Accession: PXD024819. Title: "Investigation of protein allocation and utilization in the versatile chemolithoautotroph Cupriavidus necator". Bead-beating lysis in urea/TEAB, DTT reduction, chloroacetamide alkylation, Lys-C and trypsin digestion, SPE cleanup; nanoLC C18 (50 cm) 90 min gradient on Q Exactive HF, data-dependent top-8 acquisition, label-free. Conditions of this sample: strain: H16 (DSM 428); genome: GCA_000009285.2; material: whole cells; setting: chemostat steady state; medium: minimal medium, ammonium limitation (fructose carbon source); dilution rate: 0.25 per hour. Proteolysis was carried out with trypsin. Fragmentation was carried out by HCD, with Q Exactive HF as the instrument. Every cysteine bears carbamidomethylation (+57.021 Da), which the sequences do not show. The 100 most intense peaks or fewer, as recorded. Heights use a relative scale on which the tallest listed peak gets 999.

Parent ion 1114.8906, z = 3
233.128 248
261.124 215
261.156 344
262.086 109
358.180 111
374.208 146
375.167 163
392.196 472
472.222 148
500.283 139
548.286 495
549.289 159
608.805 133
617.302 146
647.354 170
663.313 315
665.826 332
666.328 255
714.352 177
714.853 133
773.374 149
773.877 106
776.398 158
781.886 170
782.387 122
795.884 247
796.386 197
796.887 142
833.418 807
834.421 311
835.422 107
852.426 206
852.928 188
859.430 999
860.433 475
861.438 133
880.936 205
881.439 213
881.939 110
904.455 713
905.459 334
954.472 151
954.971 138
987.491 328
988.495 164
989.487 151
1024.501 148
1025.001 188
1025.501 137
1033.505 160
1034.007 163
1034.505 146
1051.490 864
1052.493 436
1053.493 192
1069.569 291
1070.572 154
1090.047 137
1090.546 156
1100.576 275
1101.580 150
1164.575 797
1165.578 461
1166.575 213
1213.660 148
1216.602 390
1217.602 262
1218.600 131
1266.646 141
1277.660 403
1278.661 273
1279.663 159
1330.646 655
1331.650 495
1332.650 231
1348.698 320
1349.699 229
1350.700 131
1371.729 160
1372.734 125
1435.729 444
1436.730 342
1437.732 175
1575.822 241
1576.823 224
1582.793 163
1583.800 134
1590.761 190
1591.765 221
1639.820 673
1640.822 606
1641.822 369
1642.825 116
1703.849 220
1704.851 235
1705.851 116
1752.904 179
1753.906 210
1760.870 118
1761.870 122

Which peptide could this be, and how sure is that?
IETRFPDPLM[+15.9949]NPYLGFSALLM[+15.9949]AGLDGVMNK
Estimated confidence: 0.99

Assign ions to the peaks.
ion	m/z
PY-CO internal	233.13
PY internal	261.12
y2	261.16
M[+15.9949]N internal	262.09
PLM[+15.9949] internal	358.18
PYL internal	374.21
y3-NH3	375.17
y3	392.20
PLM[+15.9949]N internal	472.22
b4	500.28
y5	548.29
y5 isotope	549.29
b10^2	608.81
b5	647.35
y6	663.31
b11^2	665.83
b11^2 isotope	666.33
b12^2	714.35
b12^2 isotope	714.85
y7	776.40
b13^2	795.88
b13^2 isotope	796.39
b13^2 2nd isotope	796.89
y8	833.42
y8 isotope	834.42
y8 2nd isotope	835.42
b14^2	852.43
b14^2 isotope	852.93
b7	859.43
b7 isotope	860.43
b7 2nd isotope	861.44
b15^2	880.94
b15^2 isotope	881.44
b15^2 2nd isotope	881.94
y9	904.46
y9 isotope	905.46
b16^2	954.47
b16^2 isotope	954.97
y10-CH4SO	987.49
y10-CH4SO isotope	988.50
b18-H2O^2	1024.50
b18-H2O^2 isotope	1025.00
b18-H2O^2 2nd isotope	1025.50
b18^2	1033.51
b18^2 isotope	1034.01
b18^2 2nd isotope	1034.51
y10	1051.49
y10 isotope	1052.49
y10 2nd isotope	1053.49
b9	1069.57
b9 isotope	1070.57
b19^2	1090.05
b19^2 isotope	1090.55
y11-CH4SO	1100.58
y11-CH4SO isotope	1101.58
y11	1164.58
y11 isotope	1165.58
y11 2nd isotope	1166.58
y12-CH4SO	1213.66
b10	1216.60
b10 isotope	1217.60
b10 2nd isotope	1218.60
b11-CH4SO	1266.65
y12	1277.66
y12 isotope	1278.66
y12 2nd isotope	1279.66
b11	1330.65
b11 isotope	1331.65
b11 2nd isotope	1332.65
y13	1348.70
y13 isotope	1349.70
y13 2nd isotope	1350.70
y14-CH4SO	1371.73
y14-CH4SO isotope	1372.73
y14	1435.73
y14 isotope	1436.73
y14 2nd isotope	1437.73
y16-CH4SO	1575.82
y16-CH4SO isotope	1576.82
y15	1582.79
y15 isotope	1583.80
b13	1590.76
b13 isotope	1591.77
y16	1639.82
y16 isotope	1640.82
y16 2nd isotope	1641.82
y16 3rd isotope	1642.83
b14	1703.85
b14 isotope	1704.85
b14 2nd isotope	1705.85
y17	1752.90
y17 isotope	1753.91
b15	1760.87
b15 isotope	1761.87

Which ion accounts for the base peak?
Peak at m/z 859.430, assigned b7: the first 7 residues (IETRFPD), charge 1+.

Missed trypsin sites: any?
Yes: after R4 (1 in all).